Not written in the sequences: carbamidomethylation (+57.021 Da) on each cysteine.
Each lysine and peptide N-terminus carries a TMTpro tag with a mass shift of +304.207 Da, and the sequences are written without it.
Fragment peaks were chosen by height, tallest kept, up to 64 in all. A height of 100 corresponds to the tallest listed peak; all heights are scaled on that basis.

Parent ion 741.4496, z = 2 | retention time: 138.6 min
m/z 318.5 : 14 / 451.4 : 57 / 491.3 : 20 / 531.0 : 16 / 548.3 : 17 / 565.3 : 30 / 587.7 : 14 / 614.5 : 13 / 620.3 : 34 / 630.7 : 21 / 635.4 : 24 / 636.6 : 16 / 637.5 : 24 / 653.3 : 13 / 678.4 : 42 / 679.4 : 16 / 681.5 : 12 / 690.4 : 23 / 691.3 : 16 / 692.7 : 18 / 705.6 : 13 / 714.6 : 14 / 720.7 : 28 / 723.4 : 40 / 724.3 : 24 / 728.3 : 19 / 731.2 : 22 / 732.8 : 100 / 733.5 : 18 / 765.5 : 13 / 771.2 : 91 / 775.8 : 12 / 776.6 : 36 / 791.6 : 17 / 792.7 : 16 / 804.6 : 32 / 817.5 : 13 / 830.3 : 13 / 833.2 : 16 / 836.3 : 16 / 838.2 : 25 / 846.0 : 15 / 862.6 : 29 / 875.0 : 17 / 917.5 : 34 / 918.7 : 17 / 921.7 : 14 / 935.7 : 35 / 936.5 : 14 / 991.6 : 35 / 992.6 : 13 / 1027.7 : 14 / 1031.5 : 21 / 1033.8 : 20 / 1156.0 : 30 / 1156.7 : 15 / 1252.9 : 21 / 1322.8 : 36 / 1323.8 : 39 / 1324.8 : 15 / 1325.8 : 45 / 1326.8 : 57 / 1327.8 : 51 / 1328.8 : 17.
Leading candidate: WEALLNK (0.99)
Mods: only the fixed ones
Formula: C57[13C]14H114N12[15N]4O17
Calculated monoisotopic mass: 1480.8899 Da
Precursor error: -3.5 ppm
Intensity explained: 32%
Bonds covered: 6 of 6
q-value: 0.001
Source protein: Dystonin (DST, Q03001)
Taxon: Homo sapiens
Order not shown by the fragments: none
Fragment ions:
- y1, 451.4
- y2, 565.3
- y3, 678.4
- y4, 791.6
- y5, 862.6
- y6, 991.6
- b1, 491.3
- b2, 620.3
- b4, 804.6
- b5, 917.5
- b6, 1031.5
- y2-NH3, 548.3
- parent-H2O^2, 732.8
- y3 iso1, 679.4
- b5 iso1, 918.7
- y6 iso1, 992.6

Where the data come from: The material is from Homo sapiens. Sample details: strain: HEK293A; material: cells; extract: streptavidin pulldown of biotinylated proteins; multiplexed conditions: Galphaq(Q209L)-TurboID, Galphaq(wild type)-TurboID, TurboID-CaaX control. Protease: trypsin. Note that the data were acquired on Orbitrap Fusion with CID fragmentation. Fragment tolerance: 0.5 m/z.